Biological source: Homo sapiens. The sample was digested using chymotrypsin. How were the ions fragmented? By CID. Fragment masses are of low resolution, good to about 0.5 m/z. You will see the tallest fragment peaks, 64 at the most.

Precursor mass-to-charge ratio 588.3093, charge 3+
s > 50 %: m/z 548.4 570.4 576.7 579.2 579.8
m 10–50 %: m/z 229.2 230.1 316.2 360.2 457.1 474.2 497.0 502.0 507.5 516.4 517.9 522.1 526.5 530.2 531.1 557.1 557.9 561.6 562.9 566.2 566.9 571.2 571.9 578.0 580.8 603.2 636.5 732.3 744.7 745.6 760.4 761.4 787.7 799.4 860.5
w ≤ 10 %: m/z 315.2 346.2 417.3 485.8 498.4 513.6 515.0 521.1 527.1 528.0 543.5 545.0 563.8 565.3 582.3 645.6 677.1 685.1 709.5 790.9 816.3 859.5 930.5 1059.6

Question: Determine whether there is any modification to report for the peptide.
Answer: Modifications to report: none.

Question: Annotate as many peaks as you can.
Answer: 346.2 is y3, 417.3 is y7²⁺, 474.2 is y4, 516.4 is b9²⁺, 570.4 is y10-H2O²⁺, 579.2 is y10²⁺, 582.3 is prec-H2O³⁺, 603.2 is y5, 645.6 is b11²⁺, 709.5 is b12²⁺, 732.3 is y6, 787.7 is b13²⁺, 930.5 is b8

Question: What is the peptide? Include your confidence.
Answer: EILHLPNLTEEQRNG
How sure: confident